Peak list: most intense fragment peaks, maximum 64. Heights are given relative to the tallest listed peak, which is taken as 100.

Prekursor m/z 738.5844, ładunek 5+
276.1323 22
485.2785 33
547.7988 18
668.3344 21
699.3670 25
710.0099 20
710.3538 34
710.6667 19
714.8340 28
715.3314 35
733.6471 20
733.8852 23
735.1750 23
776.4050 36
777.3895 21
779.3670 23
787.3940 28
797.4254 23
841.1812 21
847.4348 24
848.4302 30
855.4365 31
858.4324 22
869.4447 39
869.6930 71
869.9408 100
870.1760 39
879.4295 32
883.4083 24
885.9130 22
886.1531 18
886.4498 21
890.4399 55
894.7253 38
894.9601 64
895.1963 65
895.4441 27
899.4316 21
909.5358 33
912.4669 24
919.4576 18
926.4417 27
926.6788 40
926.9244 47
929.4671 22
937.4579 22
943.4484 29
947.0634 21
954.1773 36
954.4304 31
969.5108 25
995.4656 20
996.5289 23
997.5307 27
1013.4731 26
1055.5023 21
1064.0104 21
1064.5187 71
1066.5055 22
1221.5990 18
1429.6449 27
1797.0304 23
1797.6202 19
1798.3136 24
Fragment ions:
855.4365 y15++
997.5307 y17++ +HF
547.7988 b10++
848.4302 b15++
735.1750 prec-NH3^5
Suggested sequence: LTDTLGRLSHILEMDHFALVVHEQIQYHSTGK
Confidence: tentative

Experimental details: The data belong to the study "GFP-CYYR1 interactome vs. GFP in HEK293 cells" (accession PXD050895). Origin (species): Homo sapiens. The proteins had been digested by trypsin. Which instrument and fragmentation? Q Exactive HF-X and HCD.